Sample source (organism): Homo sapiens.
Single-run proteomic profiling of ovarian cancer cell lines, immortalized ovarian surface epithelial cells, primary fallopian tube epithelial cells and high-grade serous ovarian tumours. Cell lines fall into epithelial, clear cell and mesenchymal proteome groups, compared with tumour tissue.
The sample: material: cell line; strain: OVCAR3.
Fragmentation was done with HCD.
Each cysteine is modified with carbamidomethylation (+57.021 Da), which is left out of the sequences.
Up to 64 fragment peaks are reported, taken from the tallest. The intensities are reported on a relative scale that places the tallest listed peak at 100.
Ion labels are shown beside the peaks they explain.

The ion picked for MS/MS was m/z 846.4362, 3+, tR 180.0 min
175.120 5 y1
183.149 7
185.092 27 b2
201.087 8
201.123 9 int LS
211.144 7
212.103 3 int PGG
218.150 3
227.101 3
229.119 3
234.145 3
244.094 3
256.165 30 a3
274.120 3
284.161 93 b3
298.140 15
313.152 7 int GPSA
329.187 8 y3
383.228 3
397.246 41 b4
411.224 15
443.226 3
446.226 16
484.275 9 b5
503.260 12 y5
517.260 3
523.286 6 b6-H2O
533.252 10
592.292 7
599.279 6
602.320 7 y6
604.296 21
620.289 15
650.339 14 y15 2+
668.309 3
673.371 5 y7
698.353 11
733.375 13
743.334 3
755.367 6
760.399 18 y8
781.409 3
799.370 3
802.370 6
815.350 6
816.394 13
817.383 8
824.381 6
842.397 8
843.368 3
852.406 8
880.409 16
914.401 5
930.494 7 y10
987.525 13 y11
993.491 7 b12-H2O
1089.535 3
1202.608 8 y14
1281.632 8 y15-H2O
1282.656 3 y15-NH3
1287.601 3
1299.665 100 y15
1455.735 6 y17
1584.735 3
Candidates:
* [Acetyl]-AAVLSGPSAGSAAGVPGGTGGLSAVSSGPR, probability 99%
Modified residues: acetylation on the N-terminus
Chemical formula: C106H177N33O39
Protein: Proline-, glutamic acid- and leucine-rich protein 1 (PELP1, Q8IZL8)
Residues: 3-32
Precursor neutral mass: 2536.287 Da
Order not shown by the fragments: A1-A2, G6-A13, G14-V15, G17-T19, G21-L22, G28-P29